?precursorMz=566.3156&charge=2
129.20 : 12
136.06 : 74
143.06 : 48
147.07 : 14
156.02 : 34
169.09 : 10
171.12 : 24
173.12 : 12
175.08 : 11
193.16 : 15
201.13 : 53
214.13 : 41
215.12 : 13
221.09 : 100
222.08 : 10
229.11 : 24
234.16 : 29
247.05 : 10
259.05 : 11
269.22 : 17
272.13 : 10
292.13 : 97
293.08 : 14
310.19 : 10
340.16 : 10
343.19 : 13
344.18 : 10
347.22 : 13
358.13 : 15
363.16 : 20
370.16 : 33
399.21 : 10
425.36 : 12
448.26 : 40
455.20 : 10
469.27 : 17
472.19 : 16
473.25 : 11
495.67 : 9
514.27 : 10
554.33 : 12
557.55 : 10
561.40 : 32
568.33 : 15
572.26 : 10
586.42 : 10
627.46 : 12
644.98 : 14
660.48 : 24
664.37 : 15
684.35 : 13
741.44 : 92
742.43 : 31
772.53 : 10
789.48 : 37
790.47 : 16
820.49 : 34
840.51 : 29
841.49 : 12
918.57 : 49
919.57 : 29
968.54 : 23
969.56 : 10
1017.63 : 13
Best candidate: [Carbamyl]-AVEEVITISK (prob. 0.70)
Fragment annotation: y8 (918.57), b2 (214.13), y4 (448.26), y7 (789.48), y5 (561.40), y2 (234.16), y8 13C (919.57), y6 (660.48), b4 (472.19), y7 13C (790.47), y1 (147.07), b6 (684.35), y9 (1017.63), b3 (343.19), y3 (347.22), y1-H2O (129.20), precursor-H2O++ (557.55)

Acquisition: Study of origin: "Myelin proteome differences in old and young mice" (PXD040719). The sample is from Mus musculus. Experimental condition: strain: C57BL/6J; material: sciatic nerve myelin fraction (pooled nerves); extract: myelin isolated by sucrose gradient ultracentrifugation. Proteins were subjected to digestion with trypsin. Run on Orbitrap Fusion Lumos, fragmented with HCD. Fragments were measured at unit resolution, so match them within 0.5 m/z.